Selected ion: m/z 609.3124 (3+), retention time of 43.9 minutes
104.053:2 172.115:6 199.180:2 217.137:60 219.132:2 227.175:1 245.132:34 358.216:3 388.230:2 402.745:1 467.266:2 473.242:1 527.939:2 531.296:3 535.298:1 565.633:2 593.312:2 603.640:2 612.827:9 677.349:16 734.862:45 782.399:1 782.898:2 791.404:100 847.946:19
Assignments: 388.23: y4; 535.30: y5 +F; 402.75: y7^2 +RL; 467.27: y8^2 +E; 531.30: y9^2 +Q; 612.83: y10^2 +Y; 677.35: y11^2 +E; 734.86: y12^2 +D; 791.40: y13^2 +L; 527.94: y13^3; 847.95: y14^2 +L; 565.63: y14^3; 245.13: b2 +ML; 358.22: b3 +L; 473.24: b4 +D; 782.40: y13-18^2; 782.90: y13-17^2; 217.14: a2; 603.64: parent-17^3; 199.18: internal LL-28; 227.18: internal LL; 104.05: immonium M
Best candidate: MLLDEYQERLFVGGR
Estimated confidence: very strong
Alternatives: none found
Modified residues: none | Explained intensity: 97% | Bonds covered: 10 of 14 | Neutral mass: 1824.915 Da

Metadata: Sample conditions: run type: standard. Fragmentation used: HCD. Sample: chemically synthesised peptides.